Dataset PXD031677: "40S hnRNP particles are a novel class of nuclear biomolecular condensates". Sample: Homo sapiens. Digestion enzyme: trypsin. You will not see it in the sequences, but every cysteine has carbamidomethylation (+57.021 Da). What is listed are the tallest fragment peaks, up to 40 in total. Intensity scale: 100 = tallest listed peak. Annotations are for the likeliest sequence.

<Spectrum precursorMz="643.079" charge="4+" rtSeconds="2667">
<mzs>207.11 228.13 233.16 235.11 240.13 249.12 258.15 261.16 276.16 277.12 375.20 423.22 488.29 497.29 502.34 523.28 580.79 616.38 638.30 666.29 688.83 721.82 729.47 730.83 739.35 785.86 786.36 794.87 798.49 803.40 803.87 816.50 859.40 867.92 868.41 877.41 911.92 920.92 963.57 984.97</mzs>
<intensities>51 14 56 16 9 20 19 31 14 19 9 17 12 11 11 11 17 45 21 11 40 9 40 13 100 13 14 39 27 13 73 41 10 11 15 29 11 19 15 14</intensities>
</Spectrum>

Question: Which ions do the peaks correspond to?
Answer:
276.16,y2 +EK
423.22,y3 +F
523.28,y8 2+
580.79,y9 2+ +D
638.30,y10 2+ +D
688.83,y11 2+ +T
739.35,y12 2+ +T
803.87,y13 2+ +E
877.41,y14 2+ +F
920.92,y15 2+ +S
502.34,b4
616.38,b6 +GG
729.47,b7 +L
816.50,b8 +S
963.57,b9 +F
258.15,y2-H2O
730.83,y12-NH3 2+
794.87,y13-H2O 2+
868.41,y14-H2O 2+
911.92,y15-H2O 2+
798.49,b8-H2O
207.11,int(SF-CO)
228.13,int(IGG)
233.16,int(LF-CO)
235.11,int(SF)
249.12,int(FE-CO)
261.16,int(LF)
277.12,int(FE)
375.20,int(FIGG)

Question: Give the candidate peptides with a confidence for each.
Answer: KLFIGGLSFETTDDSLREHFEK - near certain, 99%

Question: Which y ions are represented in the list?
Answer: y2, y3, y8, y9, y10, y11, y12, y13, y14 and y15.

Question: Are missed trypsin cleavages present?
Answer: 2, located after K1 and R17.

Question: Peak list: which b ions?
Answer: b4, b6, b7, b8 and b9.

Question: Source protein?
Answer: Heterogeneous nuclear ribonucleoprotein A3 (HNRNPA3, P51991), residues 36 to 57.